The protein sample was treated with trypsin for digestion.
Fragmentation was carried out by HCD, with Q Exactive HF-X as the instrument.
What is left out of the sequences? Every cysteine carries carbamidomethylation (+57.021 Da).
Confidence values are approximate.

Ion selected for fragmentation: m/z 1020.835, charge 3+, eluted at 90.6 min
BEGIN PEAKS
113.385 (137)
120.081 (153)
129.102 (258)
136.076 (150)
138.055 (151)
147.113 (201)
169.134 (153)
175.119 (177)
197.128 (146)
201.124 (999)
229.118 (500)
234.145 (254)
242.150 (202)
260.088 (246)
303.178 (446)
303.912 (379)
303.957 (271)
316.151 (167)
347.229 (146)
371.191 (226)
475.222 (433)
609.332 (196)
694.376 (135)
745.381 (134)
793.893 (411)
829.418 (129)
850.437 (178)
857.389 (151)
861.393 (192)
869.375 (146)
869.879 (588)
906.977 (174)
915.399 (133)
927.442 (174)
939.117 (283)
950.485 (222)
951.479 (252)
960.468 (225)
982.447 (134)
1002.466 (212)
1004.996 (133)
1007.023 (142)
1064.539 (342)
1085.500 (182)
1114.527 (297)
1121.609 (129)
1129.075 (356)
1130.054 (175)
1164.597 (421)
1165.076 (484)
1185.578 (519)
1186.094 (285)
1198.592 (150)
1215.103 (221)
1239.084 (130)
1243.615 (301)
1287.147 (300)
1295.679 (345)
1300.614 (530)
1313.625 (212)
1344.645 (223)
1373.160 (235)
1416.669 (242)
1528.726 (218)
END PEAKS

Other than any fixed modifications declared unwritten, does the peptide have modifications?
No reportable modification.

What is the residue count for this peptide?
30 residues in total.

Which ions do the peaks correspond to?
175.119 [y1]; 201.124 [a2]; 229.118 [b2]; 260.088 [SGD internal]; 303.178 [y2]; 316.151 [b3]; 475.222 [y4]; 793.893 [y15^2]; 850.437 [y16^2]; 861.393 [y8]; 906.977 [y17^2]; 950.485 [y18^2]; 960.468 [y9]; 1007.023 [y19^2]; 1064.539 [y20^2]; 1129.075 [y21^2]; 1164.597 [y22^2]; 1215.103 [y23^2]; 1243.615 [y24^2]; 1287.147 [y25^2]; 1300.614 [y12]; 1313.625 [b27-17^2]; 1344.645 [y26^2]; 1373.160 [y27^2]; 1416.669 [y28^2]

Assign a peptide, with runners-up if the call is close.
DLSGDSGTAEDLSLLSAKPQDVGTLDGDQR
How sure: fairly high

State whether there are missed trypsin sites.
No missed sites.

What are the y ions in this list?
y1, y2, y4, y8, y9, y12, y15, y16, y17, y18, y19, y20, y21, y22, y23, y24, y25, y26, y27 and y28.

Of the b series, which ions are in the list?
b2 and b3.